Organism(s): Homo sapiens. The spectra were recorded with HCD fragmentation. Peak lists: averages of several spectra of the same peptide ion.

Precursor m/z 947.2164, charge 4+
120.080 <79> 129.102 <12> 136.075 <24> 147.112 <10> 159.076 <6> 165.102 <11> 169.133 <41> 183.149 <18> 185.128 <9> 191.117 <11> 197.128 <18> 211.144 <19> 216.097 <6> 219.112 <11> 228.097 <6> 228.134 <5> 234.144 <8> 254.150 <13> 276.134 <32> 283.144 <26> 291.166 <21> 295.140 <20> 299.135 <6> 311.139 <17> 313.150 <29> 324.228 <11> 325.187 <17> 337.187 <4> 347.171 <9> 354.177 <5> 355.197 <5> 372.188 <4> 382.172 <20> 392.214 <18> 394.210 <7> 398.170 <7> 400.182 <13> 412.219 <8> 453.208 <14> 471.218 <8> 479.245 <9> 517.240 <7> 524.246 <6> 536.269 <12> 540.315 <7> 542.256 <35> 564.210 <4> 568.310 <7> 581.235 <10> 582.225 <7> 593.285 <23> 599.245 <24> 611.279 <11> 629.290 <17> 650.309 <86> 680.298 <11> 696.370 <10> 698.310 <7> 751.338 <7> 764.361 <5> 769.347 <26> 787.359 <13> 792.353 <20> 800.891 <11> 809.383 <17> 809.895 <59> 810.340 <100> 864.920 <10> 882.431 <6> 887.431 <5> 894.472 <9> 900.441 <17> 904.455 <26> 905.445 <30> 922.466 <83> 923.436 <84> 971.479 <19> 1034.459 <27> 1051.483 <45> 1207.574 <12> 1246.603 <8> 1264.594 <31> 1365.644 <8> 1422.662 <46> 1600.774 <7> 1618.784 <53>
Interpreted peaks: 120.080 -> immonium F, 129.102 -> y1-18, 136.075 -> immonium Y, 147.112 -> y1, 159.076 -> SA internal, 169.133 -> PV-28 internal, 183.149 -> PI-28 internal, 185.128 -> AI internal, 191.117 -> AF-28 internal, 197.128 -> PV internal, 211.144 -> PI internal, 216.097 -> SQ internal, 219.112 -> AF internal, 228.134 -> VQ internal, 234.144 -> y2, 254.150 -> PVG internal, 276.134 -> FQ internal, 283.144 -> a2, 291.166 -> y3, 295.140 -> PSQ-18 internal, 299.135 -> SNP internal, 311.139 -> b2, 313.150 -> PSQ internal, 324.228 -> PII internal, 325.187 -> NPI internal, 347.171 -> AFQ internal, 355.197 -> PVGT internal, 392.214 -> y4, 398.170 -> b3, 400.182 -> PSQS internal, 412.219 -> SNPI internal, 453.208 -> y10-18^2, 471.218 -> PSQSA internal, 479.245 -> y5, 517.240 -> y11-18^2, 536.269 -> y6, 542.256 -> PSQSAA internal, 581.235 -> b5-18, 582.225 -> b5-17, 593.285 -> y7, 599.245 -> b5, 650.309 -> y8, 792.353 -> b7-17, 800.891 -> y18-18^2, 809.383 -> b7, 809.895 -> y18^2, 810.340 -> y9, 864.920 -> y19-18^2, 894.472 -> a8, 904.455 -> b8-18, 905.445 -> b8-17, 922.466 -> b8, 1034.459 -> y11-17, 1051.483 -> y11, 1207.574 -> y13, 1264.594 -> y14, 1365.644 -> y15, 1422.662 -> y16, 1600.774 -> y18-18, 1618.784 -> y18
Best match: YFSSNPIIPSQSAASSAIAFQPVGTGGVQLC[+57.0215]GGGSTGSK (confidence 0.99)
Mods: carbamidomethylation on C31
Share of listed intensity explained: 81%
Cleavages seen: 20 of 38
Order not shown by the fragments: Y1-F2, S4-N5, P6-I7, P9-Q21, P22-V23, G27-V28, Q29-L30